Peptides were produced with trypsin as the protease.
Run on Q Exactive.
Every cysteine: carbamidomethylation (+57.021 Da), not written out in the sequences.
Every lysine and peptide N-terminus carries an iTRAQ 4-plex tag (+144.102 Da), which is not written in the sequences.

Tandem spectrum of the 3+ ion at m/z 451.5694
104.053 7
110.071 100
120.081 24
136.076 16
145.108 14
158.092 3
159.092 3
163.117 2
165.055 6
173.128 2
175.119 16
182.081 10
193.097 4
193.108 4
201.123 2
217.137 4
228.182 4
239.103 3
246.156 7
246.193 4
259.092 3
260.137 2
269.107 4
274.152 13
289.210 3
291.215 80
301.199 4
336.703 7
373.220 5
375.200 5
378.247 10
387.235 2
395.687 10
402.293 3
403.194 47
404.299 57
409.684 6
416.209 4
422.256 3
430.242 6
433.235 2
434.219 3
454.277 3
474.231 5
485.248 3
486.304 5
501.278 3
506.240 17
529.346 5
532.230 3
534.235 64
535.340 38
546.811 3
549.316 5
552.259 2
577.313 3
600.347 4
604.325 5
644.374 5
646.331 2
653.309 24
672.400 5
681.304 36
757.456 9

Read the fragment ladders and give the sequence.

The neutral mass of the precursor (m/z 451.5694, 3+) is 1351.686 Da.

For the y series, read from the C-terminus and start from water plus a proton (19.018):
y1 291.215: +272.197 = K(+144.10)
y2 404.299: +113.084 = L/I
y3 535.340: +131.041 = M
y4 672.400: +137.060 = H
From the final y ion to the whole peptide (MH+): 680.29 = a gap of unknown composition

b-ion ladder, read starting at the N-terminus, from a single proton (1.007):
b1 274.152: +273.145 = E with the terminal +144.10
b2 403.194: +129.042 = E
b3 534.235: +131.041 = M
b4 681.304: +147.069 = F

The assignment is EEMFHMLK, and calculation gives its mass as 1351.687 Da. The mass differences alone cannot distinguish L from I.

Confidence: confident
Matched peaks:
- imm M, 104.053
- imm H, 110.071
- imm F, 120.081
- tag ion, 145.108
- a(1), 246.156
- HM internal, 269.107
- b(1), 274.152
- y(1), 291.215
- y(4)(2+), 336.703
- a(2), 375.200
- b(2), 403.194
- y(2), 404.299
- b(5)(2+), 409.684
- a(3), 506.240
- b(3), 534.235
- y(3), 535.340
- a(4), 653.309
- y(4), 672.400
- b(4), 681.304